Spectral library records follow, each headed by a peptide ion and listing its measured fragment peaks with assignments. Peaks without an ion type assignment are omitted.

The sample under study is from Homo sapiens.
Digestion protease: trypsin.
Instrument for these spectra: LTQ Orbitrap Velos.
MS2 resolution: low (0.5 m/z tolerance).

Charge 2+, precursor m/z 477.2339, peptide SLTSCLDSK
173.02	7	a2
201.03	11	b2
377.16	3	y7++
468.16	100	precursor-H2O++
565.19	2	y5
652.25	3	y6
753.28	32	y7
754.30	4	y7 iso1
P(correct): 98%

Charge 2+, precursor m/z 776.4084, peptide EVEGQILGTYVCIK
340.07	3	b3-H2O
358.12	3	b3
363.10	21	y3
364.01	4	y3 iso1
397.07	3	b4-H2O
415.13	2	b4
462.20	14	y4
463.08	2	y4 iso1
525.14	16	b5-H2O
526.03	3	b5-H2O iso1
543.19	14	b5
544.02	2	b5 iso1
625.31	22	y5
626.26	5	y5 iso1
638.20	56	b6-H2O
656.23	35	b6
657.30	6	b6 iso1
662.22	24	y12++
726.25	15	y6
727.42	3	y6 iso1
751.27	38	b7-H2O
765.31	8	y7-H2O
766.51	3	y7-H2O iso1
767.34	9	precursor-H2O++
783.34	88	y7
784.31	23	y7 iso1
808.28	3	b8-H2O
826.32	7	b8
827.37	1	b8 iso1
878.40	5	y8-H2O
896.40	100	y8
897.35	31	y8 iso1
909.42	9	b9-H2O
927.45	8	b9
1009.48	55	y9
1010.50	21	y9 iso1
1072.48	4	b10-H2O
1090.47	5	b10
1091.52	2	b10 iso1
1137.63	6	y10
1138.46	2	y10 iso1
1171.63	10	b11-H2O
1189.52	19	b11
1190.45	7	b11 iso1
1194.60	15	y11
1195.52	8	y11 iso1
1274.62	2	b12-H2O
1275.49	2	b12-NH3
1292.49	4	b12
1323.67	9	y12
1324.65	2	y12 iso1
1387.59	4	b13-H2O
1405.60	11	b13
1406.59	4	b13 iso1
P(correct): 99%

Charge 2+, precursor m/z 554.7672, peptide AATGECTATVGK
204.01	2	y2
404.24	2	y4
430.16	1	b5
483.76	10	y10++
545.91	100	precursor-H2O++
679.32	3	y7
705.21	1	b8
808.38	1	y8
865.39	3	y9
866.39	1	y9 iso1
887.37	2	b10-H2O
905.36	2	b10
966.47	2	y10
967.42	2	y10 iso1
P(correct): 99%